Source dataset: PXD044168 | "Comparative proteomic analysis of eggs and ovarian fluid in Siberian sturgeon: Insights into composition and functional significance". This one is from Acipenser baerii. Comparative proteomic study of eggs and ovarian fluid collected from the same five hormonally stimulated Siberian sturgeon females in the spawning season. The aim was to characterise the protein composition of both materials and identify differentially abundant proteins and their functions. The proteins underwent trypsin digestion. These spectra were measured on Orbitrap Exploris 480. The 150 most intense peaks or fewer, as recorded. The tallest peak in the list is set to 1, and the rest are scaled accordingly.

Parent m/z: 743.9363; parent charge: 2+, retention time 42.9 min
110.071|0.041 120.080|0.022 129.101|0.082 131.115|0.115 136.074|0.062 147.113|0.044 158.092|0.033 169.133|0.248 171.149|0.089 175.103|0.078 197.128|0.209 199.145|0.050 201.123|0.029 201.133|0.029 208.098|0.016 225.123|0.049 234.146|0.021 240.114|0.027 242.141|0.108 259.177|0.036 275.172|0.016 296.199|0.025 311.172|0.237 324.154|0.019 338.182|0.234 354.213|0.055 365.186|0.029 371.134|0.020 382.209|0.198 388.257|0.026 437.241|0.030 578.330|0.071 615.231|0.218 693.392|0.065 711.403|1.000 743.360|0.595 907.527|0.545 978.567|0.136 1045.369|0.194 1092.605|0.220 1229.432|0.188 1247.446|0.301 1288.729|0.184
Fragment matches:
* 147.113 = y1 +K
* 275.172 = y2 +Q
* 388.257 = y3 +L
* 711.403 = y6 +PPE
* 907.527 = y8 +PV
* 978.567 = y9 +A
* 1092.605 = y10 +N
* 1288.729 = y12 +PV
* 199.145 = b2 +VV
* 296.199 = b3 +P
* 129.101 = y1-H2O
* 693.392 = y6-H2O
* 171.149 = a2
* 169.133 = int. VP-CO
* 197.128 = int. VP
* 311.172 = int. PVN
* 324.154 = int. PPE
* 382.209 = int. PVNA
* 437.241 = int. PPEL
* 578.330 = int. PVNAPV
Interpretation: VVPVNAPVPPELQK - 99%
Chemical formula: C69H115N17O19
Error: +1.7 ppm
Share of listed intensity explained: 58%
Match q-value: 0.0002
Source protein: Zona pellucida sperm-binding protein 3 (ZP3, A0AAD8CSB6)
Location: 89-102
Precursor neutral mass: 1485.858 Da
Order not fixed by the main ion series: P7-V8, P9-E11